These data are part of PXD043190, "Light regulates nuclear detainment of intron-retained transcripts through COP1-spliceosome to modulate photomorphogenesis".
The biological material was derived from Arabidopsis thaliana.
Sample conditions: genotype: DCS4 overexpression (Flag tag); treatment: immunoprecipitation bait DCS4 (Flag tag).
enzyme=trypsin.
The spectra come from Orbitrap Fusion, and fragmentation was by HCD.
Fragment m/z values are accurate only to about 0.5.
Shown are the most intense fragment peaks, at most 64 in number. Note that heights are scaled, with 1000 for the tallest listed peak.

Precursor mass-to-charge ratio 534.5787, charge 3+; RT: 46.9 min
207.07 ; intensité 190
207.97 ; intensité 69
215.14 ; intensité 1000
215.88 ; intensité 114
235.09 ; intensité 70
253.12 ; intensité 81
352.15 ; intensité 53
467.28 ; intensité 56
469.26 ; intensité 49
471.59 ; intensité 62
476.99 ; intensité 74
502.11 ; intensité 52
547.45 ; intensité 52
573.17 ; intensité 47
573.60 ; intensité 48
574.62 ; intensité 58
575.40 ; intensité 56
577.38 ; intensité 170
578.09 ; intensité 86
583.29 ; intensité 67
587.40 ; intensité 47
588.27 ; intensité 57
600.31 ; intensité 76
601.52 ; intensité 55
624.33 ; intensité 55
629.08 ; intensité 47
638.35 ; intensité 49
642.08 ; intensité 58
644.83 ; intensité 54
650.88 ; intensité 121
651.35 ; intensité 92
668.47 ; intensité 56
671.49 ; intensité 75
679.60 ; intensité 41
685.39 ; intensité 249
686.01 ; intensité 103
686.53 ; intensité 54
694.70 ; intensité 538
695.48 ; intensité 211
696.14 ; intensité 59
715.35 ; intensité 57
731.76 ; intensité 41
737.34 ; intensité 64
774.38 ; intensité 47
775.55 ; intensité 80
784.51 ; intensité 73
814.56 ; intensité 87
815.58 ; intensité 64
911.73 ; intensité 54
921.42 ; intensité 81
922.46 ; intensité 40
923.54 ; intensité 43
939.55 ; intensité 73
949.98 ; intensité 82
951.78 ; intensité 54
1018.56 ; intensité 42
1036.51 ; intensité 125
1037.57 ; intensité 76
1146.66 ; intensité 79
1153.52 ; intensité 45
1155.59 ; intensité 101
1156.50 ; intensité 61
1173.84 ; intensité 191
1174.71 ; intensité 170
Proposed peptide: TLSFSDHEAFDHPV (secure)
Modified residues: none | Formula: C72H100N18O24 | Monoisotopic mass: 1600.7158 Da | Precursor mass error: -0.9 ppm | Cleavages seen: 7 of 13 | Termini: one end was not made by the enzyme | Residues whose order the peaks leave open: T1-S3, S5-D6, A9-F10, H12-V14
Marked peaks: 215.14 = y2 or b2; 694.70 = y12^2 or b12^2; 685.39 = y6; 577.38 = y10^2; 650.88 = y11^2; 651.35 = b6; 814.56 = y7; 467.28 = y4; 352.15 = y3; 1153.52 = y10